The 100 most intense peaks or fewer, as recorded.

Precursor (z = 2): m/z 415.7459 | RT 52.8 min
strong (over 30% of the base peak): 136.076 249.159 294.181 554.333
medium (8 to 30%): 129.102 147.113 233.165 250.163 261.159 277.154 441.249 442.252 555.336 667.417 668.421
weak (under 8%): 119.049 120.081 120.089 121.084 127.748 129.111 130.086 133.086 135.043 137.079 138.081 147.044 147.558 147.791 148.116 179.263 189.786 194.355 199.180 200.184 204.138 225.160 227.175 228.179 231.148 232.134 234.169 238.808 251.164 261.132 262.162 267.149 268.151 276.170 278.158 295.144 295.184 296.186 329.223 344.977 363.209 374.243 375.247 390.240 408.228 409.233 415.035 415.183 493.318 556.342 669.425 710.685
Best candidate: YLIFFK - 99%
Elemental formula: C45H63N7O8; Theoretical neutral mass: 829.4738 Da; Precursor mass error: +4.1 ppm; Intensity explained: 96%; Bonds covered: 5 of 5; Protein match: Probable G-protein coupled receptor 141 (GPR141, Q7Z602); Protein positions: 114-119; Taxon: Homo sapiens
Peak assignments: 120.081 is immonium F, 121.084 is immonium F+i, 129.102 is y1-H2O, 130.086 is y1-NH3, 136.076 is immonium Y, 137.079 is immonium Y+i, 138.081 is immonium Y+2i, 147.113 is y1, 148.116 is y1+i, 199.180 is int. LI-CO, 200.184 is int. LI-CO+i, 227.175 is int. LI, 228.179 is int. LI+i, 233.165 is int. IF-CO, 234.169 is int. IF-CO+i, 249.159 is a2, 250.163 is a2+i, 251.164 is a2+2i, 261.159 is int. IF, 262.162 is int. IF+i, 267.149 is int. FF-CO, 268.151 is int. FF-CO+i, 276.170 is y2-H2O, 277.154 is b2, 278.158 is b2+i, 294.181 is y2, 295.144 is int. FF, 295.184 is y2+i, 296.186 is y2+2i, 374.243 is int. LIF, 375.247 is int. LIF+i, 390.240 is b3, 408.228 is int. IFF, 409.233 is int. IFF+i, 441.249 is y3, 442.252 is y3+i, 554.333 is y4, 555.336 is y4+i, 556.342 is y4+2i, 667.417 is y5, 668.421 is y5+i, 669.425 is y5+2i

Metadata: This one is from Homo sapiens. Protein cleavage by trypsin. Fragmentation | HCD.